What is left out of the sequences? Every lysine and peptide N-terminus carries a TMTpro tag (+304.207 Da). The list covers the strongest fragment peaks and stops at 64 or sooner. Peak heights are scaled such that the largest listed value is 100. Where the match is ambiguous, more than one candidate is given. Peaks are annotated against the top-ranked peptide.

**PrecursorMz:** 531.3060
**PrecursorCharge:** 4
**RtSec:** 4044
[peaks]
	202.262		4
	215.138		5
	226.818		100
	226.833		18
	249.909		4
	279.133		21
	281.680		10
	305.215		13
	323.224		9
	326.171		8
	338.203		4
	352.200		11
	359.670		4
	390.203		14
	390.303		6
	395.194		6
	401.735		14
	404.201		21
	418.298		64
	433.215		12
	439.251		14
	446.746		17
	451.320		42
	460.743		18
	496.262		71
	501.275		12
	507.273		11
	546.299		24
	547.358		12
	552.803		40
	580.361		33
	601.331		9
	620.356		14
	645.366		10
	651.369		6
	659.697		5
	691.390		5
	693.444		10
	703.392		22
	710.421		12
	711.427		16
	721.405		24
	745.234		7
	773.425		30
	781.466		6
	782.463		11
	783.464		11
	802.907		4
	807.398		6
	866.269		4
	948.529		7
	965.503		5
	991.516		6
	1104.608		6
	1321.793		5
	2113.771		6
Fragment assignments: 451.320 is y1+, 580.361 is y2+, 693.444 is y3+, 807.398 is b4+, 404.201 is b4++, 460.743 is b5++, 991.516 is b6+, 496.262 is b6++, 1104.608 is b7+, 552.803 is b7++, 601.331 is b8++, 281.680 is y2-H2O++, 395.194 is b4-H2O++, 326.171 is internal PVE, 439.251 is internal LPVE, 305.215 is cleaved tag
Leading candidate: YSDHIALPVEIEK
Confidence: 99%
Other contenders: none
Elemental formula: C85[13C]14H158N18[15N]4O28
Cleavages seen: 8 of 12
Residues the ladder does not order: Y1-H4, V9-E10
Further peaks fit a co-eluting peptide: SDLTVGAVLSGNR/3 at m/z 531.64, with 433.215 is y4+, 507.273 is b2+, 546.299 is y5+, 620.356 is b3+, 645.366 is y6+, 721.405 is b4+, 773.425 is y8+, 948.529 is b7+

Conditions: Proteolytic enzyme: trypsin. Acquired on Orbitrap Fusion Lumos.